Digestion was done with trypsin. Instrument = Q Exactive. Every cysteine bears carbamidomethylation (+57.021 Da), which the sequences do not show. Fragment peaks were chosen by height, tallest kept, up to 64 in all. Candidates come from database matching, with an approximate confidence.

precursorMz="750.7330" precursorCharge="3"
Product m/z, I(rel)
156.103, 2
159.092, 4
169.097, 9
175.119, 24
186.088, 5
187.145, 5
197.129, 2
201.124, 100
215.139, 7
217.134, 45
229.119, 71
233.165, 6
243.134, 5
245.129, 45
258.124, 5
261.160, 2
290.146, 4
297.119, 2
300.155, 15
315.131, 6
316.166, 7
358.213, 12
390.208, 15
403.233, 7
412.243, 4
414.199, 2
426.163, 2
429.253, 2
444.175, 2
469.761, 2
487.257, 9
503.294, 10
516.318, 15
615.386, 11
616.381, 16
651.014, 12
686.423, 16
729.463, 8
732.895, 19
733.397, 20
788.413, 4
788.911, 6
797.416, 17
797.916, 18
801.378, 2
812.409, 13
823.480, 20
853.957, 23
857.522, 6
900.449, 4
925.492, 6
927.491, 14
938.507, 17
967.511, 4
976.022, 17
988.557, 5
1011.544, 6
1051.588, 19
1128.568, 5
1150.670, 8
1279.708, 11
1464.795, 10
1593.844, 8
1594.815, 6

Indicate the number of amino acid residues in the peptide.
20 amino acid residues.

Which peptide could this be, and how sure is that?
DIAPFLEGQEVLDHAVLLDR
Certainty: 0.99
Lower-ranked matches: none

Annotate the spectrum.
169.097 is internal AP, 175.119 is y1, 186.088 is internal GQ, 201.124 is a2, 215.139 is internal LE-CO, 217.134 is internal PF-CO, 229.119 is b2, 233.165 is internal FL-CO, 243.134 is internal LE, 245.129 is internal PF, 261.160 is internal FL, 290.146 is y2, 297.119 is internal EGQ-H2O, 300.155 is b3, 315.131 is internal EGQ, 316.166 is internal APF, 358.213 is internal PFL, 403.233 is y3, 412.243 is y7++, 414.199 is internal GQEV, 429.253 is internal IAPF, 444.175 is internal EGQE, 469.761 is y8++, 487.257 is internal PFLE, 516.318 is y4, 615.386 is y5, 651.014 is y17+++, 686.423 is y6, 732.895 is y13++, 733.397 is y13++ 13C, 788.413 is y14-H2O++, 788.911 is y14-NH3++, 797.416 is y14++, 797.916 is y14++ 13C, 823.480 is y7, 853.957 is y15++, 927.491 is y16++, 938.507 is y8, 967.511 is y17-NH3++, 976.022 is y17++, 1011.544 is y18++, 1051.588 is y9, 1150.670 is y10, 1279.708 is y11, 1464.795 is y13, 1593.844 is y14
Looks chimeric with: M[Oxidation]KDLSANDVEAAMQIILGSAR, 3+, precursor 750.38. Ions: 390.208 is y4, 503.294 is y5, 616.381 is y6, 729.463 is y7, 857.522 is y8, 988.557 is y9